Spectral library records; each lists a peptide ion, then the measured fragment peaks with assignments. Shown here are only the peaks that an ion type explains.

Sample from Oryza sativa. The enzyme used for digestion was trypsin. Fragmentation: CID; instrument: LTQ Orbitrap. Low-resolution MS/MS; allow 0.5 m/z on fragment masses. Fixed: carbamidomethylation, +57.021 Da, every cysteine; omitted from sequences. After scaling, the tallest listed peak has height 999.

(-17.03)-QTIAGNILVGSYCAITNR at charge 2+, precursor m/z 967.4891
mass = 390.20, abundance = 255, ann = y3; mass = 454.25, abundance = 41, ann = b5; mass = 503.05, abundance = 31, ann = y4; mass = 568.32, abundance = 78, ann = b6; mass = 574.37, abundance = 46, ann = y5
mass = 681.41, abundance = 203, ann = b7; mass = 734.34, abundance = 150, ann = y6; mass = 769.53, abundance = 95, ann = y14(2+); mass = 776.43, abundance = 34, ann = b8-18; mass = 777.22, abundance = 41, ann = b8-17
mass = 794.23, abundance = 361, ann = b8; mass = 795.24, abundance = 28, ann = b8 M+1; mass = 804.81, abundance = 209, ann = y15(2+); mass = 893.24, abundance = 806, ann = b9; mass = 894.30, abundance = 149, ann = b9 M+1
mass = 958.53, abundance = 39, ann = precursor-18(2+); mass = 1023.38, abundance = 138, ann = y9-18; mass = 1024.56, abundance = 30, ann = y9-18 M+1; mass = 1041.43, abundance = 999, ann = y9; mass = 1042.58, abundance = 65, ann = y9 M+1
mass = 1140.56, abundance = 218, ann = y10; mass = 1141.57, abundance = 28, ann = y10 M+1; mass = 1253.49, abundance = 238, ann = y11; mass = 1254.42, abundance = 35, ann = y11 M+1; mass = 1431.54, abundance = 67, ann = b14
mass = 1526.86, abundance = 74, ann = b15-18
Posterior probability: 99%

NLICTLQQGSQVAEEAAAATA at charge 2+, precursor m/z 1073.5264
mass = 697.29, abundance = 359, ann = b6-18; mass = 804.09, abundance = 339, ann = y9; mass = 903.35, abundance = 213, ann = y10; mass = 971.32, abundance = 999, ann = b8; mass = 1031.36, abundance = 260, ann = y11
mass = 1157.29, abundance = 524, ann = y13-18; mass = 1285.28, abundance = 199, ann = y14-18; mass = 1342.46, abundance = 763, ann = b12; mass = 1413.45, abundance = 716, ann = b13; mass = 1542.39, abundance = 434, ann = b14
mass = 1544.57, abundance = 275, ann = y16; mass = 1627.67, abundance = 426, ann = y17-18
Posterior probability: 99%